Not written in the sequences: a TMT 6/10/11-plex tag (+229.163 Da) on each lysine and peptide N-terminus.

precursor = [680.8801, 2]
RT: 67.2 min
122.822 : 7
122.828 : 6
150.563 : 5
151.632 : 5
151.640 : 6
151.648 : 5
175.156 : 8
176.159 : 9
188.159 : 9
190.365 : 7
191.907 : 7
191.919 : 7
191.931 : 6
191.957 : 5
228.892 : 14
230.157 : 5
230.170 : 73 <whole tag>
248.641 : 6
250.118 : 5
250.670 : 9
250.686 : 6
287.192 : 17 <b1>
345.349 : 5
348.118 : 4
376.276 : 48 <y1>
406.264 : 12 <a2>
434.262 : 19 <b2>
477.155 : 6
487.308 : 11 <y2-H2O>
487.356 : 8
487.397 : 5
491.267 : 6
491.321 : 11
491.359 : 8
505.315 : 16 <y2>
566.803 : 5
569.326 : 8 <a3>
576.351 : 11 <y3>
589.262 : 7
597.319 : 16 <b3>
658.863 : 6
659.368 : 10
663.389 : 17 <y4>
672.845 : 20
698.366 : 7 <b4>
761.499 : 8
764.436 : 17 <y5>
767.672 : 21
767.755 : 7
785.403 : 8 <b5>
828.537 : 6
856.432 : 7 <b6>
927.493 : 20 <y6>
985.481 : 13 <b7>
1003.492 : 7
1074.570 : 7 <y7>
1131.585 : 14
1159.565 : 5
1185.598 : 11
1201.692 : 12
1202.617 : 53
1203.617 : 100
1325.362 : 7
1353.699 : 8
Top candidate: GFYTSAEK
Conf.: secure
Also possible: none
PTMs: only the fixed ones
Elemental formula: C57[13C]8H99N11[15N]2O18
Calculated mass: 1359.7440 Da
Precursor error: +1.2 ppm
Bonds covered: 7 of 7
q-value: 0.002
Protein match: Glyceraldehyde-3-phosphate dehydrogenase (gap, A0A0E3CRJ7)
Location: 103-110

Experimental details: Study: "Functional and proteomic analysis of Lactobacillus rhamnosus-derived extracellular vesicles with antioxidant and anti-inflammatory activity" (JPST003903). The sample derives from Lacticaseibacillus rhamnosus. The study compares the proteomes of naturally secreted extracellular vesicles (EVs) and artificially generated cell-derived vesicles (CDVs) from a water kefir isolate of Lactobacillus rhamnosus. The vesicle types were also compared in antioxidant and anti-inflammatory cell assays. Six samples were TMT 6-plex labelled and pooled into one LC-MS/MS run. Sample conditions: strain: BS-Pro-8 (KCTC 15876BP); material: bacterial vesicles (extracellular vesicles and cell-derived vesicles, pooled); method: TMT 6-plex, nano-LC C18, Orbitrap Exploris 480; tmt channels: extracellular vesicles and cell-derived vesicles. Enzyme used for proteolysis: trypsin. Spectra were acquired by HCD fragmentation.